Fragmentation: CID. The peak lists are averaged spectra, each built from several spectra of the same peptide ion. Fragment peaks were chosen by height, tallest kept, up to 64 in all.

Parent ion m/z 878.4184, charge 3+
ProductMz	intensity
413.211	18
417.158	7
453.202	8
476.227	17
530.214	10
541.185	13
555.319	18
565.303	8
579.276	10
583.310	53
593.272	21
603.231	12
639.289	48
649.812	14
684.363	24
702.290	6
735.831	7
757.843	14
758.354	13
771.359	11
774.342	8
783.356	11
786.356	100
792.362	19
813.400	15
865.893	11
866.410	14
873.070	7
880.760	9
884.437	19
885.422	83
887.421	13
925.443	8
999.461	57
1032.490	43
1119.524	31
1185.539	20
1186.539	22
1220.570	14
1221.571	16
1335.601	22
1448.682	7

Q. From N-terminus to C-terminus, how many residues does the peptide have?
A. 24 residues.

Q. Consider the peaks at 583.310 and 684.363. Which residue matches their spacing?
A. A residue mass of 101.048, that of threonine (T), matches the observed gap of 101.053.

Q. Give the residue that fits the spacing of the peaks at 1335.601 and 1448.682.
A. A difference of 113.081 is observed; it matches leucine or isoleucine (L/I), residue mass 113.084.

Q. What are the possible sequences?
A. LGGGQGITEADWLDTSFVFYDDVK
Est. probability: 0.99

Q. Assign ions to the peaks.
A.
786.356	y6
885.422	y7
999.461	b11
583.310	b7
639.289	y5
1032.490	y8
1119.524	y9
684.363	b8
1186.539	b12 13C
1335.601	y11
1185.539	b12
884.437	b10
413.211	b5
555.319	a7
476.227	y4
1221.571	y10 13C
813.400	b9
1220.570	y10
541.185	int. FYDD
530.214	int. DWLD
453.202	b6-NH3
565.303	b7-H2O
417.158	int. TEAD
1448.682	y12